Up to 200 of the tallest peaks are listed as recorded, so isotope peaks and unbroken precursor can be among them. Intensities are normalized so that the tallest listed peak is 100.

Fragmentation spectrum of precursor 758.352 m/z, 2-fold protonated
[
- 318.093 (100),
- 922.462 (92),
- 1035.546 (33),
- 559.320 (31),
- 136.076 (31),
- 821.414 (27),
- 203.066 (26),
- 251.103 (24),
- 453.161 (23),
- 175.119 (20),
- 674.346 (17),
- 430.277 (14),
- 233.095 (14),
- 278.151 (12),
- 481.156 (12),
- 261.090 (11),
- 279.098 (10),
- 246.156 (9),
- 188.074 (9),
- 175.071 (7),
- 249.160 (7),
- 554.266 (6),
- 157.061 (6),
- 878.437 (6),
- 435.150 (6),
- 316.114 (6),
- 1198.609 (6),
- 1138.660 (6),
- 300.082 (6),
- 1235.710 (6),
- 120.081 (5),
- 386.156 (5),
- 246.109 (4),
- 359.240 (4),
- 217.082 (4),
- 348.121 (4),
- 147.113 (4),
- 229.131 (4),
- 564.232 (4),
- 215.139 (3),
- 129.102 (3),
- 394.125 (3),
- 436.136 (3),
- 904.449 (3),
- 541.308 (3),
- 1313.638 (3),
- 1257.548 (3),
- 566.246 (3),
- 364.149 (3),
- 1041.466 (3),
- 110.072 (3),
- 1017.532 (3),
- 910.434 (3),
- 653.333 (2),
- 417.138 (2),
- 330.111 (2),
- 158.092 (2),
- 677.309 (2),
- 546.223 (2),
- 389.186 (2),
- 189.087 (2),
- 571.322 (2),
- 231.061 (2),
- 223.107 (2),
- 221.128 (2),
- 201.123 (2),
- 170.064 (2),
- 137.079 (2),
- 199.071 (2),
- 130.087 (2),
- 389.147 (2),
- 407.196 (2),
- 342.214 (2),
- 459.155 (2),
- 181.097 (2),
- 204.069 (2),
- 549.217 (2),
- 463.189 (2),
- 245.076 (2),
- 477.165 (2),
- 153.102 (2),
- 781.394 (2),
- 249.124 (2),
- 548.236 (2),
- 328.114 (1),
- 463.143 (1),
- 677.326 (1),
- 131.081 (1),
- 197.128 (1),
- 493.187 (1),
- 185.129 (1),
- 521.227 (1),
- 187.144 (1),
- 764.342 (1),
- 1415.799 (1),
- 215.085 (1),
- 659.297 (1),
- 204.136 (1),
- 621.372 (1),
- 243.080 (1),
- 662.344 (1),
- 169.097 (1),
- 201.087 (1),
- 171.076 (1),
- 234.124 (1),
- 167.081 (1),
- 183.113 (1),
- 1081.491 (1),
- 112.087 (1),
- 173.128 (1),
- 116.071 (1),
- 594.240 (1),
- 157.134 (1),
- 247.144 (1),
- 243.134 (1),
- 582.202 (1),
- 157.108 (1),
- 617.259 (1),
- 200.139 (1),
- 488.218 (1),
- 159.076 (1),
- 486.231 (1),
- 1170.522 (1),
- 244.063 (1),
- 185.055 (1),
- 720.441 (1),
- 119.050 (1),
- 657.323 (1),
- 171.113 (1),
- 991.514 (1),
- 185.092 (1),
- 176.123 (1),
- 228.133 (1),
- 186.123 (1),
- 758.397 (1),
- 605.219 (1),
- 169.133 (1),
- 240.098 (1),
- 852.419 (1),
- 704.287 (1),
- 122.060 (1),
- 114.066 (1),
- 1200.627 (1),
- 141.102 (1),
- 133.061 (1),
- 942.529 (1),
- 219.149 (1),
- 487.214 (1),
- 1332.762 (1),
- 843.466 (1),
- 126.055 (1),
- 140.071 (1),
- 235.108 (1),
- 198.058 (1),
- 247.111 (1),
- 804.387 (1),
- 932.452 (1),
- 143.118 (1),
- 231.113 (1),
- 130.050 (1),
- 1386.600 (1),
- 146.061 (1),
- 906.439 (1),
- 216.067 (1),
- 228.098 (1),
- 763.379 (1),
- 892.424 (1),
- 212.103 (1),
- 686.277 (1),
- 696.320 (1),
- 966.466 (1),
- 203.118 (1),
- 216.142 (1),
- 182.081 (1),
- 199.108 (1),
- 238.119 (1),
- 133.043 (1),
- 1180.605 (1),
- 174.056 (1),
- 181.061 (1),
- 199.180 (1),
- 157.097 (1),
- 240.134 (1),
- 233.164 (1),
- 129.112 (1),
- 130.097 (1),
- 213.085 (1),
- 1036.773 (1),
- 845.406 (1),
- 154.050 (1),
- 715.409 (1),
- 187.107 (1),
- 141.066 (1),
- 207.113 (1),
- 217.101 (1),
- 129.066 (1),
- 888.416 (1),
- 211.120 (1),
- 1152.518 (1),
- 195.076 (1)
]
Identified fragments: [(175.119, "y1"), (246.156, "y2"), (359.240, "y3"), (430.277, "y4"), (559.320, "y5"), (674.346, "y6"), (821.414, "y7"), (922.462, "y8"), (1035.546, "y9"), (1198.609, "y10"), (1313.638, "y11"), (657.323, "y11(2+)"), (203.066, "b2"), (318.093, "b3"), (481.156, "b4"), (594.240, "b5"), (157.108, "y1-H2O"), (158.092, "y1-NH3"), (229.131, "y2-NH3"), (342.214, "y3-NH3"), (541.308, "y5-H2O"), (804.387, "y7-NH3"), (904.449, "y8-H2O"), (1017.532, "y9-H2O"), (1180.605, "y10-H2O"), (185.055, "b2-H2O"), (300.082, "b3-H2O"), (463.143, "b4-H2O"), (175.071, "a2"), (453.161, "a4"), (566.246, "a5"), (157.134, "AI-CO internal"), (185.129, "AI internal"), (187.144, "IT-CO internal"), (197.128, "IT-H2O internal"), (201.087, "EA internal"), (215.139, "IT internal"), (217.082, "DE-CO internal"), (221.128, "TF-CO internal"), (231.061, "DD internal"), (231.113, "TF-H2O internal"), (245.076, "DE internal"), (249.124, "TF internal"), (251.103, "DY-CO internal"), (279.098, "DY internal"), (316.114, "DEA internal"), (364.149, "TFD internal"), (394.125, "DDY internal"), (112.087, "R-NH3 immonium"), (120.081, "F immonium"), (129.112, "R immonium"), (136.076, "Y immonium"), (137.079, "Y immonium iso1"), (176.123, "y1 iso1"), (204.069, "b2 iso1"), (216.142, "IT internal iso1")]
Ranking:
#1 SDDYITFDEAIAR, 0.99
Elemental formula: C66H98N16O25; Intensity explained: 70%; Bonds covered: 11 of 12

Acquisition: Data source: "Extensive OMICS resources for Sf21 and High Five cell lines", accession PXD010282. Species listed for the study: Spodoptera frugiperda and Trichoplusia ni. Protein digestion was performed with trypsin. The software merged each recognised isotope cluster into one peak at charge 1.